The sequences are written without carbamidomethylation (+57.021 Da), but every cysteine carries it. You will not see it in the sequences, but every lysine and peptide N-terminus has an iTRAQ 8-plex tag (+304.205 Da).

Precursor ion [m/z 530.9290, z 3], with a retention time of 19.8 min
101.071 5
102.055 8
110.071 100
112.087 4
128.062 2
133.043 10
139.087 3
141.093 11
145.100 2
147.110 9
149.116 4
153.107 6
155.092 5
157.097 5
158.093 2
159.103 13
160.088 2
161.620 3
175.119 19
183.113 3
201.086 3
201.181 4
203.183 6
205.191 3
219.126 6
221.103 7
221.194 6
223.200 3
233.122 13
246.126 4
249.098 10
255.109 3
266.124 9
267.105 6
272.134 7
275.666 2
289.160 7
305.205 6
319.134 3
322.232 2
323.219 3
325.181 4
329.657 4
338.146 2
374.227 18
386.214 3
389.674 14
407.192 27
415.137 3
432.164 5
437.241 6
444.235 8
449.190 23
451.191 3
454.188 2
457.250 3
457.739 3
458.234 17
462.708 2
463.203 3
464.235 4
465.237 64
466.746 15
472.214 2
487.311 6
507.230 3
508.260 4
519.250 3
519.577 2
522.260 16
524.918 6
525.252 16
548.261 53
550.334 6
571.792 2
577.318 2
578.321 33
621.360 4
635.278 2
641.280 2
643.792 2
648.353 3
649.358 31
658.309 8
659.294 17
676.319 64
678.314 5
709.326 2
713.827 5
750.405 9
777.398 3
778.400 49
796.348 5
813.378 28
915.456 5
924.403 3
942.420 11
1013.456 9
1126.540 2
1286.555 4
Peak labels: {"y1": 175.119, "y2": 289.160, "y3": 449.190, "y4": 548.261, "y5": 676.319, "y6": 813.378, "y6 2+": 407.192, "y7": 942.420, "y8": 1013.456, "y8 2+": 507.230, "y9": 1126.540, "b1": 465.237, "b2": 578.321, "b3": 649.358, "b4": 778.400, "b5": 915.456, "b5 2+": 458.234, "b6 2+": 522.260, "b7 2+": 571.792, "y1-NH3": 158.093, "y2-NH3": 272.134, "y3-NH3": 432.164, "y4-NH3 2+": 266.124, "y5-NH3": 659.294, "y6-NH3": 796.348, "y7-H2O": 924.403, "y7-H2O 2+": 462.708, "y7-NH3 2+": 463.203, "a1": 437.241, "a2": 550.334, "a3": 621.360, "a4": 750.405, "parent-H2O 3+": 524.918, "parent-NH3 3+": 525.252, "int AE": 201.086, "int EH-H2O": 249.098, "int EH": 267.105, "int AEH": 338.146, "immonium Q": 101.071, "immonium E": 102.055, "immonium H": 110.071, "immonium R-NH3": 112.087, "immonium C(cam)": 133.043}
Peptide call: CIAEHQVCNR [almost certain]
Calculated mass: 1589.7709 Da; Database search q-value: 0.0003

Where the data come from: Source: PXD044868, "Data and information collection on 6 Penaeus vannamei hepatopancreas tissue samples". Source organism: Penaeus vannamei. The protease here was trypsin. Mass spectrometer used: Q Exactive HF.